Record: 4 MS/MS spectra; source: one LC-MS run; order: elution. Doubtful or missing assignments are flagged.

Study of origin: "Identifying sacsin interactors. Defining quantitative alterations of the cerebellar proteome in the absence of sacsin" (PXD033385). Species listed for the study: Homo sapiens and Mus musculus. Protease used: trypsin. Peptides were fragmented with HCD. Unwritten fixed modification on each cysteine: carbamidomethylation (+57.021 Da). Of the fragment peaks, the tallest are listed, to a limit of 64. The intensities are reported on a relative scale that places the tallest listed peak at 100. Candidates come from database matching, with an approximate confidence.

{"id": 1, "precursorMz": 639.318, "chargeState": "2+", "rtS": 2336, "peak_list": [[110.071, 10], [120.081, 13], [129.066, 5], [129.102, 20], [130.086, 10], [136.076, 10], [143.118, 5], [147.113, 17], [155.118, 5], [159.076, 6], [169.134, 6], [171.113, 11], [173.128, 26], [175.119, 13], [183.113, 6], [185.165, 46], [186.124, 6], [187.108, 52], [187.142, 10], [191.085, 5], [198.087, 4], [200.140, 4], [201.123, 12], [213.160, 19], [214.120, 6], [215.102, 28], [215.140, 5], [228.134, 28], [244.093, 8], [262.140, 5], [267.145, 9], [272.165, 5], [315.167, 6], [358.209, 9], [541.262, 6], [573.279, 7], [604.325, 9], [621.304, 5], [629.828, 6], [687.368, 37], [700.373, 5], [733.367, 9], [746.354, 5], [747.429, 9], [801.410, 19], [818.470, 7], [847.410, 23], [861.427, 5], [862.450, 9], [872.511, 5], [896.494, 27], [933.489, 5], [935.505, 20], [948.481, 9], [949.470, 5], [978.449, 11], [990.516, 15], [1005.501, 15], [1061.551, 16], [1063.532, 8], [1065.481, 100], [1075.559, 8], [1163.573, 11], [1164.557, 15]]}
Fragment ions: y1 = 147.113, y2 = 262.140, y6 = 687.368, y7 = 801.410, y8 = 948.481, y9 = 1005.501, y11 = 1163.573, b2 = 171.113, y1-H2O = 129.102, y1-NH3 = 130.086, a2 = 143.118, precursor-H2O++ = 629.828, imm F = 120.081
Assignment: LGTGFNPNTLDK isolated at M+1 (weak, 45%) / something else (weak, 55%)
Another precursor seems to contribute: IVSMNENMALR, 2+, precursor 639.32. Ions: y1 = 175.119, b2 = 213.160, y5 = 604.325, y6 = 733.367, y7 = 847.410, y8 = 978.449, y9 = 1065.481, y10 = 1164.557

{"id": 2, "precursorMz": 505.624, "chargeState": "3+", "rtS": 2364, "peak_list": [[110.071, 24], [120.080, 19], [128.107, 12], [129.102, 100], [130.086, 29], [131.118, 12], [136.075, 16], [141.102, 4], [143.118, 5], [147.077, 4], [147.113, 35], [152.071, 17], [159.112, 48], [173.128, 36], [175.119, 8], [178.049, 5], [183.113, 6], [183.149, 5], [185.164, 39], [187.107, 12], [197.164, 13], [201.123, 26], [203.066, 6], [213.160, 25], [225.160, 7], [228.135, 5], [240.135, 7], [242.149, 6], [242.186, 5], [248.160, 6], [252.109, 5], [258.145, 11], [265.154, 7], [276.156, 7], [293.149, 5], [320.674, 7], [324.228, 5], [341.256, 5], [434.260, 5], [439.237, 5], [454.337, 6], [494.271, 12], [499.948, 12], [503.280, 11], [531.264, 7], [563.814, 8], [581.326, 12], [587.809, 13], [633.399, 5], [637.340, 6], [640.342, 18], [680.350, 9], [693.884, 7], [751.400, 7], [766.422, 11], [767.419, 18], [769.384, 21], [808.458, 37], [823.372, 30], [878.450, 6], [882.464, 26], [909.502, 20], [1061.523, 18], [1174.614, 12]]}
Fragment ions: none
Assignment: no peptide assigned

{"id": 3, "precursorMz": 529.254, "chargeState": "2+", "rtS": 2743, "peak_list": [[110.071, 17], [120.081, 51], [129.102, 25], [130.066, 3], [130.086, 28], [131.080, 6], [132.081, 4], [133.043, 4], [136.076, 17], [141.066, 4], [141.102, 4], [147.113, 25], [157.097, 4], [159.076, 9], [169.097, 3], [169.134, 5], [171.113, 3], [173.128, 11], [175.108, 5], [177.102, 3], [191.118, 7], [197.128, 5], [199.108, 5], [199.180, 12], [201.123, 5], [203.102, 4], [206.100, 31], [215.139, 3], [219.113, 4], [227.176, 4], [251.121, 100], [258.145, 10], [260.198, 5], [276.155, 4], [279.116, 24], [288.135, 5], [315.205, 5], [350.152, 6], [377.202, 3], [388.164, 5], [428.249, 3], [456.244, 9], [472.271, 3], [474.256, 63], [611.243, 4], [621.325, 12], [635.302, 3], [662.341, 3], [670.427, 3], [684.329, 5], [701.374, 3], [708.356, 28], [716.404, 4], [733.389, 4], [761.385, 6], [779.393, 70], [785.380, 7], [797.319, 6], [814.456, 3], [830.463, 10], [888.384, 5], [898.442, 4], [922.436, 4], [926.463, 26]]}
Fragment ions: y1 = 147.113, y2 = 276.155, y3 = 377.202, y4 = 474.256, y5 = 621.325, y6 = 708.356, y7 = 779.393, y8 = 926.463, b2 = 279.116, b3 = 350.152, y1-H2O = 129.102, y1-NH3 = 130.086, y2-H2O = 258.145, y4-H2O = 456.244, y7-H2O = 761.385, a2 = 251.121, internal AS-CO = 131.080, internal AS-H2O = 141.066, internal AS = 159.076, internal PT-CO = 171.113, internal FA-CO = 191.118, internal PT = 199.108, internal FA = 219.113, imm F = 120.081
Assignment: MFASFPTT[Formyl]K (strong, 90%)
Modifications: formylation on T8
Matched intensity: 69%

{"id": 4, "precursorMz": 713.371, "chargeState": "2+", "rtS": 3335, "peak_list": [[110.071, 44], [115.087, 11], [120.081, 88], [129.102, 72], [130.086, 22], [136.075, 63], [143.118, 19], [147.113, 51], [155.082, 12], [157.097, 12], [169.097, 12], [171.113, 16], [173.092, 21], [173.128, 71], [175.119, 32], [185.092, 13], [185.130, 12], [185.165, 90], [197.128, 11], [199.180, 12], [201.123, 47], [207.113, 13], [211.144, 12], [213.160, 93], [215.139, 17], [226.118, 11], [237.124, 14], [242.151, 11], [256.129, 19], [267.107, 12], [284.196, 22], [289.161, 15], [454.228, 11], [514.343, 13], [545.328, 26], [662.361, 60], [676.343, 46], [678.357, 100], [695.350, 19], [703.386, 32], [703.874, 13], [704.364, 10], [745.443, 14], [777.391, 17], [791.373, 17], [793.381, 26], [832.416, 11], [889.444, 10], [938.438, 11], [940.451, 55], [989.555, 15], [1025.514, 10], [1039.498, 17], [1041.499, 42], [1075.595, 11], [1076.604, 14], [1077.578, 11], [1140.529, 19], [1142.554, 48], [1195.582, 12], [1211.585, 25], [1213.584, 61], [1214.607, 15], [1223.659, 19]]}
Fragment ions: y1 = 175.119, y3 = 289.161, y6 = 678.357, y7 = 793.381, y8 = 940.451, y9 = 1041.499, y10 = 1142.554, y11 = 1213.584, b2 = 213.160, b3 = 284.196, y11-H2O = 1195.582, a2 = 185.165, precursor-H2O++ = 704.364, internal LG-CO = 143.118, internal AT-H2O = 155.082, internal LG = 171.113, internal AT = 173.092, internal LA = 185.130, imm F = 120.081, imm Y = 136.075
Assignment: VLATTFDP[Oxidation]YLGGR (moderate, 70%) / something else (very weak, 30%)